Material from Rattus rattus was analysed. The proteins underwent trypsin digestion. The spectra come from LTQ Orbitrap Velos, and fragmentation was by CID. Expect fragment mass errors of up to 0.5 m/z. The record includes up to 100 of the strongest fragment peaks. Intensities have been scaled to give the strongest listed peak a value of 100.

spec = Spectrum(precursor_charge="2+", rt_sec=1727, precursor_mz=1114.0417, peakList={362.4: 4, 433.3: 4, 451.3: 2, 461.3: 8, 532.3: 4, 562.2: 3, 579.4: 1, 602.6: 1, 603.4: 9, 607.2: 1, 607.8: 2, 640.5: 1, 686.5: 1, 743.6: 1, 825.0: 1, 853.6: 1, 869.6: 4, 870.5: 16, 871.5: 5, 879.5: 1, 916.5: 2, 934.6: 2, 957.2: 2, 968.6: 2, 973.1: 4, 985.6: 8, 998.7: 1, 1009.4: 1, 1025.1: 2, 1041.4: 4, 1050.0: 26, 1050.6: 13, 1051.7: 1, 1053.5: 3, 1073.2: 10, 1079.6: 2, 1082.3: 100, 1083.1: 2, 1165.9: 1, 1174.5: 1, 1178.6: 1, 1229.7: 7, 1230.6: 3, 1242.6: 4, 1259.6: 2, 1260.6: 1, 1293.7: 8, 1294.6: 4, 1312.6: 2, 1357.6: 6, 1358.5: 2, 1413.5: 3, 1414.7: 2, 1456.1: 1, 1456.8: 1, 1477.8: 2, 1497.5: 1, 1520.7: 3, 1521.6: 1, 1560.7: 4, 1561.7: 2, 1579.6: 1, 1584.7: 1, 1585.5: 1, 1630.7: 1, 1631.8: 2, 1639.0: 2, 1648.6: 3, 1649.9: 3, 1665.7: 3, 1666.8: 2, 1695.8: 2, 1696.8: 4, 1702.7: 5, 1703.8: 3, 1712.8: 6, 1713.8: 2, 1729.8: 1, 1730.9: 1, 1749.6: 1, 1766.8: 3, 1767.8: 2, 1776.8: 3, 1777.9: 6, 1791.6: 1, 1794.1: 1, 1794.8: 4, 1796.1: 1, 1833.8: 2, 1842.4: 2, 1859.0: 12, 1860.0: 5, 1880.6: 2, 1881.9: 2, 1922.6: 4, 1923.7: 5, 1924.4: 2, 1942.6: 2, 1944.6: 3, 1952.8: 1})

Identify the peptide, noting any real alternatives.
[iTRAQ8plex]-GVAAM[Oxidation]TM[Oxidation]DEDYQQK[iTRAQ8plex], confident

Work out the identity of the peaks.
  362.4 b1
  451.3 y1
  461.3 b2
  532.3 b3
  603.4 b4
  870.5 y4
  871.5 y4 M+1
  985.6 y5
  1229.7 y7
  1230.6 y7 M+1
  1242.6 b9
  1357.6 b10
  1358.5 b10 M+1
  1520.7 b11
  1521.6 b11 M+1
  1648.6 b12
  1766.8 y12
  1767.8 y12 M+1
  1776.8 b13

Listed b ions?
b1, b2, b3, b4, b9, b10, b11, b12 and b13.

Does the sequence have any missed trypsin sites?
Zero missed sites.